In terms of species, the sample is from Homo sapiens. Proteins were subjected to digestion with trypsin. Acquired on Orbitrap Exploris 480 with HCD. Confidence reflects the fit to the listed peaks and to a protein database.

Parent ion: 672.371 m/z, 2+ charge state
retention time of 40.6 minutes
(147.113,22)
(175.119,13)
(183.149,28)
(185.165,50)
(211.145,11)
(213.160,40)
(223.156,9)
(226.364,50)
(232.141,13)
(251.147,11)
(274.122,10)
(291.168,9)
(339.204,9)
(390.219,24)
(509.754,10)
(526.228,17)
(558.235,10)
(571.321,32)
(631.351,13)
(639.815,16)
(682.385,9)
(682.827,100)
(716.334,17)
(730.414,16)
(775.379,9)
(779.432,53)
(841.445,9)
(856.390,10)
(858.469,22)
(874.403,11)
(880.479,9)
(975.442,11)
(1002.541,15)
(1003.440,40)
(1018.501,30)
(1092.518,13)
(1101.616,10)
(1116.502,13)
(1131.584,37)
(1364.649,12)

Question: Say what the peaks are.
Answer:
- 147.11: y1 +K
- 730.41: y6
- 858.47: y7 +Q
- 1018.50: y8 +C[Carbamidomethyl]
- 509.75: y8^2+
- 1131.58: y9 +L
- 213.16: b2 +LV
- 841.45: y7-NH3
- 185.17: a2

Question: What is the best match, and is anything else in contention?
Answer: LVLC[Carbamidomethyl]QVNEIQK
Assignment confidence: secure
Alternatives: n/a

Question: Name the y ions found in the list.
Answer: y1, y6, y7, y8 and y9.

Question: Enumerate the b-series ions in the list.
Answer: b2.

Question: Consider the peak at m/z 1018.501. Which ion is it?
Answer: m/z 1018.501: y8, the last 8 residues (CQVNEIQK), charge 1+.